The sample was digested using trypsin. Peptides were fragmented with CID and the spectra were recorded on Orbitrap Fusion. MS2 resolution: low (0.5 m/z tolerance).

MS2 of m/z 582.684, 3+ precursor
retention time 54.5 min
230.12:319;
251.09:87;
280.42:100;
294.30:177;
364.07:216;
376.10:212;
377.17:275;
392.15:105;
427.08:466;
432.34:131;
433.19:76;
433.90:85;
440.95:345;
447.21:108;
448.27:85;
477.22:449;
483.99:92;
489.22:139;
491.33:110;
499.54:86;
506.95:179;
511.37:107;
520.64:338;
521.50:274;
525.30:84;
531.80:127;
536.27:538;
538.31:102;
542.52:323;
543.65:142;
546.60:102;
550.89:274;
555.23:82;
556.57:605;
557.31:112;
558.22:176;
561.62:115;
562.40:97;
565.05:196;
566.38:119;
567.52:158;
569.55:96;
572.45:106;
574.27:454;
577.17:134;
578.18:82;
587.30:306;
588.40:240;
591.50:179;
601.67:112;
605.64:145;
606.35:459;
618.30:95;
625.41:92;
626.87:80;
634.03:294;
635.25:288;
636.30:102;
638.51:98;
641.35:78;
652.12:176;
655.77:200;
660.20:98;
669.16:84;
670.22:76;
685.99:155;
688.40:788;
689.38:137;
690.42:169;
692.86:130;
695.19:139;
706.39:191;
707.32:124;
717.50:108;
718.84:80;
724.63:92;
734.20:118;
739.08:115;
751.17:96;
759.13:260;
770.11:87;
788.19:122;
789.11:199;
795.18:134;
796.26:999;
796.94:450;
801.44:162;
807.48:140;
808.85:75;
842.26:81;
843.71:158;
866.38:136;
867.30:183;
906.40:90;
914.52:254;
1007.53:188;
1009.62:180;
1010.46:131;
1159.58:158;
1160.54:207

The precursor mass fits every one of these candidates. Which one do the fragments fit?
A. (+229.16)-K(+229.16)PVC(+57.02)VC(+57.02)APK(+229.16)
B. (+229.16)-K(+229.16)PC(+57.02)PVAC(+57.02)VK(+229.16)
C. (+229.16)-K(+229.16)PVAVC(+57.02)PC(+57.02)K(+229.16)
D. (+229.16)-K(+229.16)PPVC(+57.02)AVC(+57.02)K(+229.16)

Candidate D: (+229.16)-K(+229.16)PPVC(+57.02)AVC(+57.02)K(+229.16).

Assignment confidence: 0.99
Explained peaks: b1++ = 294.30, y1 = 376.10, y5++ = 433.90, b4++ = 440.95, b5++ = 520.64, y7++ = 531.80, y2 = 536.27, b6++ = 556.57, b1 = 587.30, b7++ = 606.35, b8++ = 685.99, y4 = 706.39, y5 = 866.38, y8 = 1159.58